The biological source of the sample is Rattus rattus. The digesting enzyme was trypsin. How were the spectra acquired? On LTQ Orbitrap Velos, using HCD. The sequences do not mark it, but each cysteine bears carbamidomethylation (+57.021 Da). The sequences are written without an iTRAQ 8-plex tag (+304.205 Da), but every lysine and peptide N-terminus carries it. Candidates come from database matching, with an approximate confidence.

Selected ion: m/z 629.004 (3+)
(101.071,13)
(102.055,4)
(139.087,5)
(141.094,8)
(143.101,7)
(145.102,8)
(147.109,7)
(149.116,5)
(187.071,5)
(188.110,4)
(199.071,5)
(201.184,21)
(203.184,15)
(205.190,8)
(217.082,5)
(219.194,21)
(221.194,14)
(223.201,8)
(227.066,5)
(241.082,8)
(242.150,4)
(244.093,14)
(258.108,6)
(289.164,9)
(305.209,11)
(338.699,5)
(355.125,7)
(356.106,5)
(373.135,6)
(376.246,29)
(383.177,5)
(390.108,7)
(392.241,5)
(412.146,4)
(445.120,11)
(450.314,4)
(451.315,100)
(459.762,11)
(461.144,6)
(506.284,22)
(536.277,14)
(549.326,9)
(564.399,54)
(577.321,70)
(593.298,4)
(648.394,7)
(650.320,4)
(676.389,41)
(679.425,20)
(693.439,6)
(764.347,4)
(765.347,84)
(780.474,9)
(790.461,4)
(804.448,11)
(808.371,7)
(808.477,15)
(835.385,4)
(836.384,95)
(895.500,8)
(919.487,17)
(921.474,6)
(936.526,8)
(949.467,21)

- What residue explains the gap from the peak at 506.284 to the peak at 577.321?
  A difference of 71.037 is observed; it matches alanine (A), residue mass 71.037.

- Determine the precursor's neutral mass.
  1883.990 Da [(m/z − 1.00728) × 3].

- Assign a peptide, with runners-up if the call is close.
  SNAVQDADSELK - probable

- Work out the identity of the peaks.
  101.071 [immonium Q], 102.055 [immonium E], 305.209 [tag ion], 392.241 [b1], 451.315 [y1], 506.284 [b2], 549.326 [a3], 564.399 [y2], 577.321 [b3], 648.394 [a4], 676.389 [b4], 693.439 [y3], 780.474 [y4], 804.448 [b5], 895.500 [y5]
Another precursor seems to contribute: ACGGDAIQEDLK (3+, m/z 629.00): 536.277 [b2], 593.298 [b3], 650.320 [b4], 679.425 [y3], 765.347 [b5], 808.477 [y4], 836.384 [b6], 936.526 [y5], 949.467 [b7]